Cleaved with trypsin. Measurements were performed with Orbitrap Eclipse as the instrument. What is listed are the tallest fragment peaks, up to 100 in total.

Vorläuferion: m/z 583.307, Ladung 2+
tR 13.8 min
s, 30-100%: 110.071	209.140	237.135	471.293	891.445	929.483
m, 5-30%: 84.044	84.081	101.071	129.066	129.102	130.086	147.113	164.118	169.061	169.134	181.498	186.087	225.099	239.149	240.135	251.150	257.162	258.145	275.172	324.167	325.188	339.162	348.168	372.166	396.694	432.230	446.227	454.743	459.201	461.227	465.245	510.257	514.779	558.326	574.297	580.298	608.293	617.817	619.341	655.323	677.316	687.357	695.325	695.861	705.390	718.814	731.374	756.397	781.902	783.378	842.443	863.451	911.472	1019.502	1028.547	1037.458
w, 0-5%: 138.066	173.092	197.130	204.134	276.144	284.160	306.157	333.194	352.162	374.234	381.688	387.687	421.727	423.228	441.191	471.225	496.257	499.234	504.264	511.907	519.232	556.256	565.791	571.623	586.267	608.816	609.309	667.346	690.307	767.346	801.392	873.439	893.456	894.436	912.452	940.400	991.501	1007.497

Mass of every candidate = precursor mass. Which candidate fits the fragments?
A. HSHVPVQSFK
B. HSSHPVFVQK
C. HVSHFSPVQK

HVSHFSPVQK, labeled C.

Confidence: high, 99%
Peak assignments:
imm Q-NH3 84.044
imm K-NH3 84.081
imm Q 101.071
imm H 110.071
y1-H2O 129.102
y1-NH3 130.086
y1 147.113
internal-PV-CO 169.134
internal-PV 197.130
a2 209.140
internal-SH 225.099
b2 237.135
y2-H2O 257.162
y2-NH3 258.145
y2 275.172
internal-SPV 284.160
b3-H2O 306.157
b3 324.167
internal-PVQ 325.188
b6-H2O++ 339.162
b6++ 348.168
internal-SHF 372.166
y3 374.234
b7-H2O++ 387.687
b7++ 396.694
y7++ 421.727
b8++ 446.227
internal-SHFS 459.201
b4 461.227
y8++ 465.245
y4 471.293
b9++ 510.257
y9++ 514.779
y5 558.326
precursor-H2O++ 574.297
a5 580.298
b5 608.293
b6-H2O 677.316
b6 695.325
y6 705.390
y7 842.443
a8 863.451
b8-H2O 873.439
b8 891.445
y8-H2O 911.472
y8-NH3 912.452
y8 929.483
b9 1019.502
y9 1028.547
Probably mixed in: GQTAGVQVNHHGSSLQK, 3+, precursor 583.30. Ions: b2 186.087, y6 619.341, y7 756.397, y8 893.456, y9 1007.497